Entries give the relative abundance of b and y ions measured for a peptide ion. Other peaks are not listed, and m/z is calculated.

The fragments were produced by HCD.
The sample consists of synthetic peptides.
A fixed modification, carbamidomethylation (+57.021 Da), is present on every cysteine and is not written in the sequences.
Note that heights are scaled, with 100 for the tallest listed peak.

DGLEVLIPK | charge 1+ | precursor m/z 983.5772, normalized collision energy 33
147.113 12 y1
244.166 36 y2
286.140 11 b3
357.250 14 y3
415.182 37 b4
470.334 7 y4
514.251 100 b5
569.402 4 y5
627.335 96 b6
740.419 19 b7
868.550 2 y8

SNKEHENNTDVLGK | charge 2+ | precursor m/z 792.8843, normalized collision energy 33
147.113 27 y1
202.082 6 b2
204.134 100 y2
317.218 67 y3
330.177 8 b3
416.287 31 y4
459.220 30 b4
527.731 4 b9^2
531.314 10 y5
563.778 10 y10^2
585.245 67 b10^2
596.279 22 b5
628.299 4 y11^2
632.361 5 y6
634.779 22 b11^2
691.321 11 b12^2
692.347 26 y12^2
719.831 5 b13^2
725.321 18 b6
746.404 7 y7
839.364 6 b7
860.447 16 y8
953.407 7 b8
989.490 18 y9
1054.455 5 b9
1126.549 37 y10
1169.482 30 b10
1255.591 17 y11
1268.550 24 b11
1381.634 27 b12
1438.656 6 b13

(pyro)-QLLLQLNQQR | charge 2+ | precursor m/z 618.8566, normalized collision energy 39
175.119 30 y1
225.123 11 b2
303.178 17 y2
338.207 46 b3
431.236 20 y3
451.292 10 b4
545.279 68 y4
579.350 1 b5
658.363 100 y5
692.434 2 b6
786.422 79 y6
899.506 22 y7
1012.590 1 y8

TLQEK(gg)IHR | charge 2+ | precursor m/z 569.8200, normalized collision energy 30
175.119 33 y1
215.139 25 b2
312.178 38 y2
343.198 9 b3
425.262 19 y3
462.754 45 y6^2
472.240 3 b4
519.296 33 y7^2
667.400 28 y4
796.442 63 y5
827.462 6 b6
924.501 100 y6
964.521 13 b7

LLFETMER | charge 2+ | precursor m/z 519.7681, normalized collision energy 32
175.119 9 y1
227.175 25 b2
304.162 2 y2
406.684 2 y6^2
435.202 4 y3
536.250 28 y4
665.292 26 y5
812.361 100 y6
925.445 14 y7

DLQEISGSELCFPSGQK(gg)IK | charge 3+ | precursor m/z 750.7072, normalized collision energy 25
147.113 6 y1
229.118 19 b2
260.197 2 y2
357.177 20 b3
436.253 19 y7^2
486.219 38 b4
502.335 3 y3
509.788 8 y8^2
589.803 3 y9^2
599.304 15 b5
646.345 4 y10^2
686.336 8 b6
687.415 5 y5
710.866 3 y11^2
754.382 6 y12^2
774.447 7 y6
782.893 30 y13^2
826.409 100 y14^2
871.500 87 y7
882.951 47 y15^2
947.472 50 y16^2
959.432 2 b9
1011.502 22 y17^2
1018.568 26 y8
1072.516 2 b10
1178.599 21 y9
1291.683 7 y10
1420.725 2 y11

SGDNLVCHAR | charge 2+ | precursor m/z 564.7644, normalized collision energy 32
145.061 10 b2
175.119 12 y1
246.156 13 y2
260.088 13 b3
321.661 3 y5^2
374.131 16 b4
378.203 7 y6^2
383.215 21 y3
435.224 13 y7^2
442.190 15 b8^2
487.215 18 b5
492.738 8 y8^2
521.248 9 y9^2
543.246 92 y4
586.283 3 b6
642.314 100 y5
746.314 2 b7
755.398 24 y6
869.441 14 y7
883.373 1 b8
954.410 2 b9
984.468 5 y8
1041.489 1 y9

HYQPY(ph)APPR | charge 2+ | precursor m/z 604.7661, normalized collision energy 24
175.119 1 y1
272.172 1 y2
301.130 51 b2
369.224 7 y3
390.676 7 y6^2
429.188 37 b3
440.262 2 y4
536.237 5 y8^2
683.291 1 y5
780.344 100 y6
840.308 6 b6
908.403 9 y7
1071.466 18 y8

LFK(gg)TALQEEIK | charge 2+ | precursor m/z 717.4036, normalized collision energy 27
147.113 12 y1
260.197 12 y2
261.160 13 b2
389.239 6 y3
503.298 57 b3
518.282 12 y4
587.327 87 y9^2
604.345 11 b4
646.341 17 y5
660.862 58 y10^2
675.382 9 b5
759.425 23 y6
788.466 7 b6
830.462 40 y7
916.525 4 b7
931.509 100 y8
1045.568 3 b8
1173.647 38 y9
1174.610 19 b9
1287.694 6 b10
1320.716 3 y10